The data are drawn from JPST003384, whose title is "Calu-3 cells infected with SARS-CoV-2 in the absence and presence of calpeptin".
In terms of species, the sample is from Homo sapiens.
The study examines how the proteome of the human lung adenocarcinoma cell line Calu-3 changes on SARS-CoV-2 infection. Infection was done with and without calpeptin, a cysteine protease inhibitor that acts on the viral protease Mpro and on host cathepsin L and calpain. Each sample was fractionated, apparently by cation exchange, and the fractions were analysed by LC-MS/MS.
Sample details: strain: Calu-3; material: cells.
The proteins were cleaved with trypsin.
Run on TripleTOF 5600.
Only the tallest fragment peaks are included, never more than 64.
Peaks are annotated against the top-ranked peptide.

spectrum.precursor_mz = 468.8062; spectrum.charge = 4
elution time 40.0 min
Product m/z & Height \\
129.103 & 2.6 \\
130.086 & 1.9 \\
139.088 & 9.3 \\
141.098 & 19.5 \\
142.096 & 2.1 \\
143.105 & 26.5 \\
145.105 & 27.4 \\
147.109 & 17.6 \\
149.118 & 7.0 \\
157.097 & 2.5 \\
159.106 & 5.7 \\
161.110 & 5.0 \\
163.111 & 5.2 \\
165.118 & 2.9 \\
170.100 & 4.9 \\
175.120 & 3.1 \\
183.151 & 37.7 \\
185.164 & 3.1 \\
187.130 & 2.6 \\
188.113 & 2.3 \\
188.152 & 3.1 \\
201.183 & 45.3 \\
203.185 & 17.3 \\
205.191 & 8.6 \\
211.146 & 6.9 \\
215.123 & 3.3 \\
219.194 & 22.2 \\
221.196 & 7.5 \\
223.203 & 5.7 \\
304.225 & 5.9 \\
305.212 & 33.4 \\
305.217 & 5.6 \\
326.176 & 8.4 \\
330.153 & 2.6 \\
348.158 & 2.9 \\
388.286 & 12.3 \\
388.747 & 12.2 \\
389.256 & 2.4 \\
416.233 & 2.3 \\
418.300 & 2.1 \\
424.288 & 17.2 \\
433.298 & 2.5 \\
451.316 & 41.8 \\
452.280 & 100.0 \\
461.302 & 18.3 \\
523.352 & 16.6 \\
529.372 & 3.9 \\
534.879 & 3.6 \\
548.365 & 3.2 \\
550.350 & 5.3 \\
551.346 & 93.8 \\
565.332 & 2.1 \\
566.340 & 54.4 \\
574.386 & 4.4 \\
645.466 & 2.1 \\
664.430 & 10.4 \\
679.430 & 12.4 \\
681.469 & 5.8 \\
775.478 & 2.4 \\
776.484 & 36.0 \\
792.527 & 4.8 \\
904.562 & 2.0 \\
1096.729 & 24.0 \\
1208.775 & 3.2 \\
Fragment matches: cleaved tag at 305.212, y4++ at 388.747, a1+ at 424.288, y1+ at 451.316, b1+ at 452.280, a2+ at 523.352, b2+ at 551.346, y2+ at 566.340, b3+ at 664.430, y3+ at 679.430, y4+ at 776.484, b4+ at 1096.729, y5+ at 1208.775
Putative peptide: [+304.2054]-FVIK[+304.2054]PIDK[+304.2054]
Estimated probability: 0.99
Next best: none found
Mods: an iTRAQ 8-plex tag on the N-terminus, an iTRAQ 8-plex tag on K4 and an iTRAQ 8-plex tag on K8
Calculated mass: 1871.2012 Da
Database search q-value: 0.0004
Residues whose order the peaks leave open: none